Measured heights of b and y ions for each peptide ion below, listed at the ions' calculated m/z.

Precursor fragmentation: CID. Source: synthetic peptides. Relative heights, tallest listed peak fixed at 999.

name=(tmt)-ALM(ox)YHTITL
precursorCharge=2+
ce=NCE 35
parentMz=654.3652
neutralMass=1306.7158
#m/z,Relative intensity,Ion
233.150,62,y2
346.234,16,y3
414.291,16,b2
431.228,328,b5^2
447.281,16,y4
481.752,999,b6^2
538.294,843,b7^2
561.327,62,b3
584.340,47,y5
588.818,968,b8^2
724.390,109,b4
747.404,31,y6
861.449,219,b5
894.439,16,y7
962.497,62,b6
1075.581,31,b7

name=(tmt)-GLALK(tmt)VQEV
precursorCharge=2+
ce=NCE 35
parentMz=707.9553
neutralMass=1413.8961
#m/z,Relative intensity,Ion
287.192,50,b1
400.276,100,b2
471.313,470,b3
520.865,230,b6^2
584.397,519,b4
649.416,999,b8^2
831.514,120,y5
941.655,60,b5
944.598,100,y6
1015.635,120,y7
1040.723,40,b6
1128.719,30,y8
1168.782,10,b7

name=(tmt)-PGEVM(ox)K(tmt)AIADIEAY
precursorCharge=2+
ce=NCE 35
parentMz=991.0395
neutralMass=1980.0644
#m/z,Relative intensity,Ion
513.287,90,b3
594.347,60,b7^2
612.355,30,b4
650.889,120,b8^2
686.407,140,b9^2
734.900,40,y11^2
743.921,999,b10^2
759.391,20,b5
794.393,30,y7
799.421,20,y12^2
800.463,260,b11^2
827.932,20,y13^2
864.984,430,b12^2
865.430,300,y8
900.503,599,b13^2
1116.649,30,b6
1187.686,20,b7
1222.688,20,y9
1300.770,30,b8
1369.724,10,y10
1371.807,10,b9
1468.792,30,y11
1486.834,10,b10

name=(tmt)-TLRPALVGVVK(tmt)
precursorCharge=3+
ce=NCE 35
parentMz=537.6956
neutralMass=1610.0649
#m/z,Relative intensity,Ion
188.642,10,y1^2
238.176,10,y2^2
287.710,20,y3^2
300.705,240,b3^2
331.218,60,b1
349.232,30,b4^2
376.276,669,y1
384.750,110,b5^2
441.292,200,b6^2
444.302,70,b2
475.344,859,y2
490.826,320,b7^2
506.342,30,y8^2
519.337,360,b8^2
568.871,569,b9^2
574.413,190,y3
584.392,70,y9^2
600.403,90,b3
618.406,380,b10^2
631.434,999,y4
640.934,180,y10^2
697.456,10,b4
730.502,360,y5
768.493,10,b5
843.586,60,y6
881.577,70,b6
980.645,50,b7
1011.676,130,y8
1037.667,60,b8
1136.735,70,b9
1235.804,60,b10

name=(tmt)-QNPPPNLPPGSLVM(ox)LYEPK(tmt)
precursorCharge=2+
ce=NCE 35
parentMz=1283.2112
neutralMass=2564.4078
#m/z,Relative intensity,Ion
376.276,13,y1
472.272,266,b2
473.328,455,y2
569.324,101,b3
602.371,89,y3
666.377,13,b4
765.434,63,y4
788.436,51,y12^2
844.978,25,y13^2
877.473,164,b6
878.518,114,y5
950.526,63,y15^2
990.557,759,b7
999.053,114,y16^2
1025.554,51,y6
1047.579,999,y17^2
1087.610,25,b8
1104.600,114,y18^2
1124.622,38,y7
1237.706,51,y8
1241.684,101,b10
1324.738,13,y9
1328.716,25,b11
1381.760,38,y10
1441.800,38,b12
1478.813,51,y11
1540.869,51,b13
1575.865,658,y12
1687.904,25,b14
1688.949,89,y13
1800.988,25,b15
1900.045,76,y15
1964.051,51,b16
1997.098,63,y16

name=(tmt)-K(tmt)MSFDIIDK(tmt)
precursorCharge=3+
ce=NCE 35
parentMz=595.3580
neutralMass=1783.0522
#m/z,Relative intensity,Ion
294.218,20,b1^2
359.738,20,b2^2
376.276,190,y1
403.254,40,b3^2
476.788,30,b4^2
491.303,120,y2
533.803,50,y7^2
534.302,999,b5^2
604.387,90,y3
647.386,90,b7^2
704.899,220,b8^2
717.471,250,y4
718.469,40,b2
805.501,30,b3
832.498,30,y5
979.566,20,y6
1067.596,20,b5

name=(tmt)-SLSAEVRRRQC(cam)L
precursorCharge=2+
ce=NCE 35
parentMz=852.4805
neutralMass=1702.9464
#m/z,Relative intensity,Ion
317.202,18,b1
420.191,18,y3
430.286,54,b2
494.285,73,y7^2
517.318,54,b3
558.806,73,y8^2
564.838,36,b8^2
576.292,291,y4
588.355,91,b4
594.325,54,y9^2
637.841,36,y10^2
642.889,490,b9^2
694.383,618,y11^2
706.918,363,b10^2
717.398,708,b5
732.393,472,y5
786.933,999,b11^2
816.466,218,b6
888.494,18,y6
972.568,236,b7
987.563,363,y7
1128.669,182,b8
1187.643,18,y9

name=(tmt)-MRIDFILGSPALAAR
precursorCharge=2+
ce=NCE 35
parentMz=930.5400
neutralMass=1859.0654
#m/z,Relative intensity,Ion
361.211,20,b1
430.277,10,y4
484.798,10,y10^2
501.314,30,y5
517.312,80,b2
559.833,20,b7^2
588.344,30,b8^2
598.367,60,y6
630.396,30,b3
631.860,60,b9^2
672.388,10,y13^2
680.386,40,b10^2
685.399,50,y7
715.905,200,b11^2
742.421,170,y8
745.423,799,b4
750.438,30,y14^2
772.447,170,b12^2
807.966,160,b13^2
843.484,140,b14^2
855.505,140,y9
892.491,60,b5
968.589,60,y10
1005.575,50,b6
1115.657,999,y11
1118.659,80,b7
1175.681,30,b8
1230.684,90,y12
1262.713,80,b9
1343.768,90,y13
1430.803,30,b11
1543.887,20,b12
1614.924,30,b13
1685.961,110,b14